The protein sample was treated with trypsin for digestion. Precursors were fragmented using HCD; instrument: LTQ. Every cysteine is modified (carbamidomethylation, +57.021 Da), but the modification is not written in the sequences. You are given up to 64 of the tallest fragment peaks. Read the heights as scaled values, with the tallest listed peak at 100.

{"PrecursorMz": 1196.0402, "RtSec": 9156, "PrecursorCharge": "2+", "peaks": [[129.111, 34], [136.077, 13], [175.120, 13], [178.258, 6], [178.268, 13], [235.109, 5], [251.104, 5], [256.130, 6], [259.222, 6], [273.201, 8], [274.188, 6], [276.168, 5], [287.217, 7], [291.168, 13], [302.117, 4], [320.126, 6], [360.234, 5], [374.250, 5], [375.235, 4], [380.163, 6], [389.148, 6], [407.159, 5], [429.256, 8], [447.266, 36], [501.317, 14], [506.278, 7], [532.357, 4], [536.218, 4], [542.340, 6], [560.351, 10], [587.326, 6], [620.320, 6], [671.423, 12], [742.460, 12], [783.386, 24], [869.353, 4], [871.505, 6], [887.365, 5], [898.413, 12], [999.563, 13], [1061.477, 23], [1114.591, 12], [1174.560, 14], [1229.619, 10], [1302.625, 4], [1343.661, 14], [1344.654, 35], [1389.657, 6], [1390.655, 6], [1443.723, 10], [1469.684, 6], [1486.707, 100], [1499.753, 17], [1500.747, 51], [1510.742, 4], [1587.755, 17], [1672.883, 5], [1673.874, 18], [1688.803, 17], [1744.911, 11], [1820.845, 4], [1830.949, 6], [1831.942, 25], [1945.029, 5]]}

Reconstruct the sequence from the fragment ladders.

The precursor appears at m/z 1196.0402 with charge 2+; its neutral mass is 2390.066 Da.

y ions in order from the C-terminus, measured from water plus a proton (19.018):
y1 175.120: +156.102 = R
y2 276.168: +101.048 = T
y3 375.235: +99.067 = V
y4 506.278: +131.043 = M
y5 620.320: +114.042 = N
y6 783.386: +163.066 = Y
y7 898.413: +115.027 = D
y8 1061.477: +163.064 = Y
y9 1174.560: +113.083 = L/I
y10 1302.625: +128.065 = Q
y11 1389.657: +87.032 = S
y12 1486.707: +97.050 = P
y13 1587.755: +101.048 = T
y14 1688.803: +101.048 = T
From the final y ion to the full peptide (MH+): 702.27 = an unread stretch

Putting the steps together: <702.27>TTPSQLYDYNMVTR. This is not a full sequence. Mass does not tell L from I, so L stands for either.

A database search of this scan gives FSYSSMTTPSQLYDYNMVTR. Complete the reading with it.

702.27 Da is FSYSSM, whose residues add up to 702.268.
Calculated mass 2390.056 Da; observed 2390.066 Da.

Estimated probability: 99%
Ions assigned: 136.077 is Y immonium | 175.120 is y1 | 235.109 is b2 | 276.168 is y2 | 375.235 is y3 | 380.163 is b3-H2O | 407.159 is internal SSMT | 506.278 is y4 | 620.320 is y5 | 783.386 is y6 | 887.365 is b8-H2O | 898.413 is y7 | 1061.477 is y8 | 1174.560 is y9 | 1302.625 is y10 | 1389.657 is y11 | 1390.655 is y11 isotope | 1469.684 is y12-NH3 | 1486.707 is y12 | 1587.755 is y13 | 1688.803 is y14